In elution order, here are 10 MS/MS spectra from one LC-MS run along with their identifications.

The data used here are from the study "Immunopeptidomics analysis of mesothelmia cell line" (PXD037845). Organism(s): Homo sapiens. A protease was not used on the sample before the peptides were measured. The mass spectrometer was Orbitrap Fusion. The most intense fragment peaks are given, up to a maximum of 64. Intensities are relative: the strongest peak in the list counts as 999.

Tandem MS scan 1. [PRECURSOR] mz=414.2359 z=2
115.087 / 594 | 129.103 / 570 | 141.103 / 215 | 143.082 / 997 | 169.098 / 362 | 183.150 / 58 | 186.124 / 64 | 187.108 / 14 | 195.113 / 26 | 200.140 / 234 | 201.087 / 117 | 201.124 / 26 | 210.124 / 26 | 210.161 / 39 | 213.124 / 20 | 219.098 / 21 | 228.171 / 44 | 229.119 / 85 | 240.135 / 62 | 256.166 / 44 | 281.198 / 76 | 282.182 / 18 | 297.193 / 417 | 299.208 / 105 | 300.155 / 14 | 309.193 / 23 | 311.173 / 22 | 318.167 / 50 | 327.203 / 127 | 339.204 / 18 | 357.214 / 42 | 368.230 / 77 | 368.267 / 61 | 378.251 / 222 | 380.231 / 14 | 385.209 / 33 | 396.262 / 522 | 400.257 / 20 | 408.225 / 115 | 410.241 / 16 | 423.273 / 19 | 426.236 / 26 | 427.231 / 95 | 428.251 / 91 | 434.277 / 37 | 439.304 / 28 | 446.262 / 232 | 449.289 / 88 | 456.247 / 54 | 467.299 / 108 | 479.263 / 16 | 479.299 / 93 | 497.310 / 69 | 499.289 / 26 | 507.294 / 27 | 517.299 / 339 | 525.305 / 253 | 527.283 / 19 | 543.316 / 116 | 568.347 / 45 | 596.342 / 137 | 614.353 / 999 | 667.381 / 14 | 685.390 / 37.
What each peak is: 115.087 -> a(2), 141.103 -> AP-CO internal, 143.082 -> b(2), 169.098 -> AP internal, 186.124 -> a(3), 200.140 -> AK internal, 201.087 -> y(2)-H2O, 201.124 -> VE-CO internal, 219.098 -> y(2), 228.171 -> KV internal, 229.119 -> VE internal, 240.135 -> AAP internal, 297.193 -> PAK internal, 299.208 -> AKV internal, 300.155 -> y(3)-H2O, 311.173 -> b(4), 318.167 -> y(3), 339.204 -> KVE-H2O internal, 357.214 -> KVE internal, 368.230 -> APAK internal, 396.262 -> PAKV internal, 428.251 -> y(4)-H2O, 446.262 -> y(4), 499.289 -> y(5)-H2O, 517.299 -> y(5), 525.305 -> PAKVE internal, 596.342 -> y(6)-H2O, 614.353 -> y(6), 667.381 -> y(7)-H2O, 685.390 -> y(7)
Best hit: AAAPAKVEA - 0.99

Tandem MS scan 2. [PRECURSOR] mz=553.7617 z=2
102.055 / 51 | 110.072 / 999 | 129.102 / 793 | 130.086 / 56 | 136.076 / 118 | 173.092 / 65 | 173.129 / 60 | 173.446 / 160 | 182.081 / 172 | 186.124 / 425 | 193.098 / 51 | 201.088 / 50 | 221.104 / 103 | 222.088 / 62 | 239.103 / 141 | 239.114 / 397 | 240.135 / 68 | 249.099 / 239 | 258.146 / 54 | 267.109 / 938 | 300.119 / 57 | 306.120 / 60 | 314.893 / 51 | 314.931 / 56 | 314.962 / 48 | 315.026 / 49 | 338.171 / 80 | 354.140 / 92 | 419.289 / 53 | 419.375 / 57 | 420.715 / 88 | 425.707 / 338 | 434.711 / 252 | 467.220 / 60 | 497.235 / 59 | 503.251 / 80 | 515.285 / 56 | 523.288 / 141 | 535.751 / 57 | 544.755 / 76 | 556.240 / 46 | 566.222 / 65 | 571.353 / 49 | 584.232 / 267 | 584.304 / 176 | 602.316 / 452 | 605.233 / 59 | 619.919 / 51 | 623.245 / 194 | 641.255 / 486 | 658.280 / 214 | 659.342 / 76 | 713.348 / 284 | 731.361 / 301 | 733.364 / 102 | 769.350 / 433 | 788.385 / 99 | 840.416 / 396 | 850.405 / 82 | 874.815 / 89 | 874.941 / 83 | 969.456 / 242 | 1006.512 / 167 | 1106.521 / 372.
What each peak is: 102.055 -> imm(E), 110.072 -> imm(H), 136.076 -> imm(Y), 182.081 -> y(1), 186.124 -> GK internal, 239.103 -> y(2), 239.114 -> a(2), 249.099 -> b(2)-H2O, 267.109 -> b(2), 338.171 -> y(3), 354.140 -> b(3), 425.707 -> b(8)-H2O^2, 434.711 -> b(8)^2, 523.288 -> y(5), 544.755 -> precursor-H2O^2, 556.240 -> a(5), 566.222 -> b(5)-H2O, 584.232 -> b(5), 623.245 -> b(6)-H2O, 641.255 -> b(6), 769.350 -> b(7), 840.416 -> y(8), 850.405 -> b(8)-H2O, 969.456 -> y(9)
Best hit: HESTEGKVGY - 0.99

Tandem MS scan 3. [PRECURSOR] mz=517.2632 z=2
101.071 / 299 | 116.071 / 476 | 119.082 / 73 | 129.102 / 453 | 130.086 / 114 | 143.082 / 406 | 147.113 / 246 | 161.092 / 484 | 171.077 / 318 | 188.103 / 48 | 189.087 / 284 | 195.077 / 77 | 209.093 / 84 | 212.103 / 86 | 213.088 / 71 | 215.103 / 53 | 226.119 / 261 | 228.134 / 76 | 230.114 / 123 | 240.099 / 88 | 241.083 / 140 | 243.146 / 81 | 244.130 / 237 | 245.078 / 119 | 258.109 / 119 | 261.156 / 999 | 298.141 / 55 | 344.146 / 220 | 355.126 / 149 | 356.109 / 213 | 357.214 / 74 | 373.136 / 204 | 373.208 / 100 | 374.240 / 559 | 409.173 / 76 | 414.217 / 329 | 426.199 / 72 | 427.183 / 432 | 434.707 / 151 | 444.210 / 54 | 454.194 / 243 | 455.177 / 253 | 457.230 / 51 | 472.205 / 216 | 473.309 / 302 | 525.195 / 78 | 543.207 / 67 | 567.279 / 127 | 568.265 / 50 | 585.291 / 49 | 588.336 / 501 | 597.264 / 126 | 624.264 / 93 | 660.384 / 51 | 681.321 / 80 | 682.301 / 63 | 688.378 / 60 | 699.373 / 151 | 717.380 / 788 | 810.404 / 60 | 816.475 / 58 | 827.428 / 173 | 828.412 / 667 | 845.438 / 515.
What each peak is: 101.071 -> imm(Q), 129.102 -> y(1)-H2O, 130.086 -> y(1)-NH3, 147.113 -> y(1), 161.092 -> a(2), 171.077 -> b(2)-H2O, 189.087 -> b(2), 212.103 -> TQ-H2O internal, 215.103 -> DV internal, 228.134 -> IN internal, 230.114 -> TQ internal, 240.099 -> QE-H2O internal, 243.146 -> y(2)-H2O, 244.130 -> y(2)-NH3, 245.078 -> ED internal, 258.109 -> QE internal, 261.156 -> y(2), 344.146 -> EDV internal, 355.126 -> QED-H2O internal, 357.214 -> y(3)-NH3, 373.136 -> QED internal, 374.240 -> y(3), 414.217 -> y(7)-H2O^2, 457.230 -> EDVI internal, 472.205 -> QEDV internal, 473.309 -> y(4), 543.207 -> b(5)-H2O, 588.336 -> y(5), 699.373 -> y(6)-H2O, 717.380 -> y(6), 827.428 -> y(7)-H2O, 828.412 -> y(7)-NH3, 845.438 -> y(7)
Best hit: STQEDVINK - 0.99

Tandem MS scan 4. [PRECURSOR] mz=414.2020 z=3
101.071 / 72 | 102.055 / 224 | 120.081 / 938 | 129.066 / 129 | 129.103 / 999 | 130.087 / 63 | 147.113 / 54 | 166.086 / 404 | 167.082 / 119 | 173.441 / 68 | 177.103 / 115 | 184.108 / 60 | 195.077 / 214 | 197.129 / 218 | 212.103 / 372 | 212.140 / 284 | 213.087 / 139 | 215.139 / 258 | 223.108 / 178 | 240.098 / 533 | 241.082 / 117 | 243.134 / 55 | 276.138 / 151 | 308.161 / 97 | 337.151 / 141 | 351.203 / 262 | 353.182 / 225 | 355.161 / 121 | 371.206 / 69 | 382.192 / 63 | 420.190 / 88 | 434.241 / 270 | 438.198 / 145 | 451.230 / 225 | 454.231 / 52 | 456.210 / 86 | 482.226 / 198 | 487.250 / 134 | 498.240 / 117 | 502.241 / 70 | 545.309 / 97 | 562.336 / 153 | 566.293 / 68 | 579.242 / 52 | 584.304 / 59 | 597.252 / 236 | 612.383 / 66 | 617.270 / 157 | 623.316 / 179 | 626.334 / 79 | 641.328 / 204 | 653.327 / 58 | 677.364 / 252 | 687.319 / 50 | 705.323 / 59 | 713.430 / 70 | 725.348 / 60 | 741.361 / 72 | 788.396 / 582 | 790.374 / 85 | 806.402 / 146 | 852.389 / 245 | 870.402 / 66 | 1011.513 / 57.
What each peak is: 101.071 -> a(1), 102.055 -> imm(E), 120.081 -> imm(F), 166.086 -> y(1), 223.108 -> y(2), 240.098 -> b(2)-H2O, 241.082 -> b(2)-NH3, 351.203 -> y(3), 353.182 -> b(3)-H2O, 434.241 -> y(4)-CH4SO, 482.226 -> b(4)-H2O, 498.240 -> y(4), 562.336 -> y(5)-CH4SO, 597.252 -> b(5)-H2O, 626.334 -> y(5), 677.364 -> y(6)-CH4SO, 725.348 -> b(6)-H2O, 741.361 -> y(6), 806.402 -> y(7)-CH4SO, 852.389 -> y(7)-H2O, 870.402 -> y(7), 1011.513 -> b(9)-CH4SO
Best hit: QEIEDKM(ox)KGF - 0.99

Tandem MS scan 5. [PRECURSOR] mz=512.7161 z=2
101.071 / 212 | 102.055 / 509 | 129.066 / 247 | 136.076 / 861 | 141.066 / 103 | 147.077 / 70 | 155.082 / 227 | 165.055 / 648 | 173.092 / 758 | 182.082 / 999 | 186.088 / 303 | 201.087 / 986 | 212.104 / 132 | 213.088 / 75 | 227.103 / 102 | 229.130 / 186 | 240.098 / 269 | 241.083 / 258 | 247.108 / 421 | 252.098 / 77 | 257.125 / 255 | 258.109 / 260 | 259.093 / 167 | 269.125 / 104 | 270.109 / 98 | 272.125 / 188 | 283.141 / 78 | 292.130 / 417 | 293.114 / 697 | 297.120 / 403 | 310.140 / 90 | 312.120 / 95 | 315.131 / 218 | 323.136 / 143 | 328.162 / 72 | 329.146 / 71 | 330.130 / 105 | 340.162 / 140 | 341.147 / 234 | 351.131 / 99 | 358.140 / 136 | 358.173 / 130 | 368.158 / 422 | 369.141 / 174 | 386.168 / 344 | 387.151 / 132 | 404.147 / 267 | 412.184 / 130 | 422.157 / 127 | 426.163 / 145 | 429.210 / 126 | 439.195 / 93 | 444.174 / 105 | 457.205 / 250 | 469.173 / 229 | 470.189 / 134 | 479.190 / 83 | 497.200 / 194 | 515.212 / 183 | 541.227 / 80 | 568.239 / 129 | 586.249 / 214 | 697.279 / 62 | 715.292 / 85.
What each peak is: 101.071 -> imm(Q), 102.055 -> imm(E), 129.066 -> AG internal, 136.076 -> imm(Y), 173.092 -> a(2), 182.082 -> y(1), 186.088 -> AGG internal, 201.087 -> b(2), 240.098 -> EQ-H2O internal, 241.083 -> EE-H2O internal, 257.125 -> AGGA internal, 258.109 -> EQ internal, 259.093 -> EE internal, 272.125 -> b(3), 292.130 -> y(2)-H2O, 293.114 -> y(2)-NH3, 310.140 -> y(2), 312.120 -> AEE-H2O internal, 315.131 -> EAGG internal, 329.146 -> b(4), 330.130 -> AEE internal, 358.173 -> a(5), 368.158 -> b(5)-H2O, 369.141 -> EEQ-H2O internal, 386.168 -> b(5), 387.151 -> EEQ internal, 422.157 -> y(3)-NH3, 429.210 -> a(6), 439.195 -> b(6)-H2O, 457.205 -> b(6), 568.239 -> b(7)-H2O, 586.249 -> b(7), 697.279 -> b(8)-H2O, 715.292 -> b(8)
Best hit: AEAGGAEEQY - 0.99

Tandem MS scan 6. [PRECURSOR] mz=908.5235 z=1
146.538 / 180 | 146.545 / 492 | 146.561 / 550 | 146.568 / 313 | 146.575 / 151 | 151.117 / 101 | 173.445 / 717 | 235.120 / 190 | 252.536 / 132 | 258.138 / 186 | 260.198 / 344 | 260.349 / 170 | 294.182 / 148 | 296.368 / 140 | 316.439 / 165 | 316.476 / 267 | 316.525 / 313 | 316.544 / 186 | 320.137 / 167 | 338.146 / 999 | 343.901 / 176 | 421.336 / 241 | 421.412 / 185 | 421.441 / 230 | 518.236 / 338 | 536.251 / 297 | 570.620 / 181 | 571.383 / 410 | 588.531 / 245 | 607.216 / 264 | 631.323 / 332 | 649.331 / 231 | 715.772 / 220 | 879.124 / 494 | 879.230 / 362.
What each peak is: 260.198 -> y(2), 338.146 -> b(3), 518.236 -> b(5)-H2O, 536.251 -> b(5), 571.383 -> y(5), 631.323 -> b(6)-H2O, 649.331 -> b(6)
Best hit: AEHPTIKI - 0.90

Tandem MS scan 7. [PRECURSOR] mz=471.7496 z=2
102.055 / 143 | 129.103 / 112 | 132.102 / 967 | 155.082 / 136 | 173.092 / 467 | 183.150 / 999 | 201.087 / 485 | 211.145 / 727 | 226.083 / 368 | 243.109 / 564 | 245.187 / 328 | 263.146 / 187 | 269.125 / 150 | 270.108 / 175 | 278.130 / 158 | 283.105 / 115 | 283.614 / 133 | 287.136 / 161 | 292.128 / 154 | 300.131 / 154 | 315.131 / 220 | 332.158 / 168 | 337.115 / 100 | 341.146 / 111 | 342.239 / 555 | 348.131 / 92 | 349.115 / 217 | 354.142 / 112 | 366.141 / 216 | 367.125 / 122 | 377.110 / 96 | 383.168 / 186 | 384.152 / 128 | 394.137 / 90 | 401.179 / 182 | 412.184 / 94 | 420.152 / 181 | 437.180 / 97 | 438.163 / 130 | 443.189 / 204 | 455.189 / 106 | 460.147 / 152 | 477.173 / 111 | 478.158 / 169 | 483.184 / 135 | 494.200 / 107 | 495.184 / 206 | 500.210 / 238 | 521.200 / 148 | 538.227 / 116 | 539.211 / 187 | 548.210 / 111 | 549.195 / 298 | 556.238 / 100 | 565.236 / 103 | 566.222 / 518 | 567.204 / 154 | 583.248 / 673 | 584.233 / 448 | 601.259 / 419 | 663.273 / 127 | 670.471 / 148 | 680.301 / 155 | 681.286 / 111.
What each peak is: 102.055 -> imm(E), 132.102 -> y(1), 173.092 -> a(2), 201.087 -> b(2), 245.187 -> y(2), 287.136 -> a(3), 300.131 -> NQG internal, 315.131 -> b(3), 342.239 -> y(3), 401.179 -> NQGT internal, 443.189 -> b(4), 483.184 -> b(5)-NH3, 500.210 -> b(5), 583.248 -> b(6)-H2O, 584.233 -> b(6)-NH3, 601.259 -> b(6), 680.301 -> b(7)-H2O, 681.286 -> b(7)-NH3
Best hit: AENQGTPLL - 0.99

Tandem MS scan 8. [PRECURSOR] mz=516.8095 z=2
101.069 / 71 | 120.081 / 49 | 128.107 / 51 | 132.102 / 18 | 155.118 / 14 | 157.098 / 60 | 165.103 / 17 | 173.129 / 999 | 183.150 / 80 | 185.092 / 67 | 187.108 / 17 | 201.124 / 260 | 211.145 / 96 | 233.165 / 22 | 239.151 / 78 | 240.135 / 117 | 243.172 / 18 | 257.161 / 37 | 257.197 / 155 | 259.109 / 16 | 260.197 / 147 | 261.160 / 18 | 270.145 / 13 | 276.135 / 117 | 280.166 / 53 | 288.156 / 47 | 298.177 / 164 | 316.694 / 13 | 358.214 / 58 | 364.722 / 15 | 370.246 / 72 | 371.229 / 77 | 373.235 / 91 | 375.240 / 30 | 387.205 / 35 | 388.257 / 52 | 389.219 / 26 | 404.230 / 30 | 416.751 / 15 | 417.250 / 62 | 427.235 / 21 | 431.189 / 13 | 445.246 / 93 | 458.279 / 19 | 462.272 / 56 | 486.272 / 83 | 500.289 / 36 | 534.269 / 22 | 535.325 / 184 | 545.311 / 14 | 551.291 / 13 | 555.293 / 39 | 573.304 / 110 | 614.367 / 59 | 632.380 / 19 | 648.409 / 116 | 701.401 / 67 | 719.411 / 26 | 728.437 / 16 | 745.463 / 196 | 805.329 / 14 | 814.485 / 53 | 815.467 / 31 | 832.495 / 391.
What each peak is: 120.081 -> imm(F), 132.102 -> y(1), 157.098 -> SP-CO internal, 173.129 -> a(2), 183.150 -> PL-CO internal, 185.092 -> SP internal, 187.108 -> VS internal, 201.124 -> b(2), 211.145 -> PL internal, 233.165 -> LF-CO internal, 243.172 -> y(2)-NH3, 257.161 -> QK internal, 260.197 -> y(2), 261.160 -> LF internal, 270.145 -> b(3)-H2O, 276.135 -> FQ internal, 280.166 -> SPL-H2O internal, 288.156 -> b(3), 298.177 -> SPL internal, 358.214 -> PLF internal, 364.722 -> y(6)-NH3^2, 370.246 -> y(3)-H2O, 371.229 -> y(3)-NH3, 373.235 -> y(6)^2, 388.257 -> y(3), 389.219 -> LFQ internal, 404.230 -> FQK internal, 416.751 -> y(7)^2, 445.246 -> SPLF internal, 486.272 -> PLFQ internal, 535.325 -> y(4), 614.367 -> PLFQK internal, 648.409 -> y(5), 728.437 -> y(6)-NH3, 745.463 -> y(6), 814.485 -> y(7)-H2O, 815.467 -> y(7)-NH3, 832.495 -> y(7)
Best hit: TVSPLFQKL - 0.99

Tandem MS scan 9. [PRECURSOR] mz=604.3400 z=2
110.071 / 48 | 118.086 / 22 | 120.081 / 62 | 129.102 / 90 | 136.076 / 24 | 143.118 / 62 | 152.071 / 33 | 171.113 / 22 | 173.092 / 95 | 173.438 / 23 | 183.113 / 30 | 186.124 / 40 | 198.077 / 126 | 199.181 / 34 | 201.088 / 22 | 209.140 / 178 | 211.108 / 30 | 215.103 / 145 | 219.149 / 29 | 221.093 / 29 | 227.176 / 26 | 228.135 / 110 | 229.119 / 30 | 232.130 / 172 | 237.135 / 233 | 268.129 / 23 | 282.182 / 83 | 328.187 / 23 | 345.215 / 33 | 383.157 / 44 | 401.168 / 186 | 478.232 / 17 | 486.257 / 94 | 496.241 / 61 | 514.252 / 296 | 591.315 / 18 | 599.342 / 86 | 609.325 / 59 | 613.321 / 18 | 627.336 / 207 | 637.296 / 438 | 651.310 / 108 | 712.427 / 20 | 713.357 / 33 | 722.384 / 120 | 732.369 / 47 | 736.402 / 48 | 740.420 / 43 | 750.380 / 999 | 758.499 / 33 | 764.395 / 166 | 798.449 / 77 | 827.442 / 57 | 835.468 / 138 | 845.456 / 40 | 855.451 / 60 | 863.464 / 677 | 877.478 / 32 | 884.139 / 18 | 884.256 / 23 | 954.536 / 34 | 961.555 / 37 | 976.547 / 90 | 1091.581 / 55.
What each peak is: 110.071 -> imm(H), 118.086 -> y(1), 199.181 -> LI-CO internal, 209.140 -> a(2), 215.103 -> y(2)-NH3, 227.176 -> LI internal, 228.135 -> LN internal, 229.119 -> DL internal, 232.130 -> y(2), 237.135 -> b(2), 328.187 -> y(3)-NH3, 345.215 -> y(3), 401.168 -> PSTD internal, 514.252 -> PSTDL internal, 627.336 -> PSTDLI internal, 637.296 -> b(6), 722.384 -> a(7), 732.369 -> b(7)-H2O, 750.380 -> b(7), 835.468 -> a(8), 845.456 -> b(8)-H2O, 863.464 -> b(8), 976.547 -> b(9)
Best hit: HVPSTDLILNV - 0.99

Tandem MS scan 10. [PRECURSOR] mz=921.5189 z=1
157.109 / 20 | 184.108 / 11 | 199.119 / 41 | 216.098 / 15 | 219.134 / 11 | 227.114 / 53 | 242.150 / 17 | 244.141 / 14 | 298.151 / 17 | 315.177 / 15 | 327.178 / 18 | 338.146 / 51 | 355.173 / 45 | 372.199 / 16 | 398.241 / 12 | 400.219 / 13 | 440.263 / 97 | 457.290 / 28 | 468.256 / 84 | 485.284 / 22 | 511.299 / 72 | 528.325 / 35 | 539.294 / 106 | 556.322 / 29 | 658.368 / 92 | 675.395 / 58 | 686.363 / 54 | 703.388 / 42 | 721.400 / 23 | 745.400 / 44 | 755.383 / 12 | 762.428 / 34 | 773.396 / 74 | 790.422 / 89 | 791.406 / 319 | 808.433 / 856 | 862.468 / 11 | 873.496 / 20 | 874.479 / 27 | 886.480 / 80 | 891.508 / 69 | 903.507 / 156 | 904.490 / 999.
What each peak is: 216.098 -> SAG internal, 219.134 -> y(2), 242.150 -> AGL internal, 244.141 -> b(2), 315.177 -> b(3), 355.173 -> b(4)-NH3, 372.199 -> b(4), 457.290 -> a(5), 468.256 -> b(5)-NH3, 485.284 -> b(5), 528.325 -> a(6), 539.294 -> b(6)-NH3, 556.322 -> b(6), 675.395 -> a(7), 686.363 -> b(7)-NH3, 703.388 -> b(7), 762.428 -> a(8), 773.396 -> b(8)-NH3, 790.422 -> b(8), 903.507 -> precursor-H2O, 904.490 -> precursor-NH3
Best hit: RSAGLAFSL - 0.98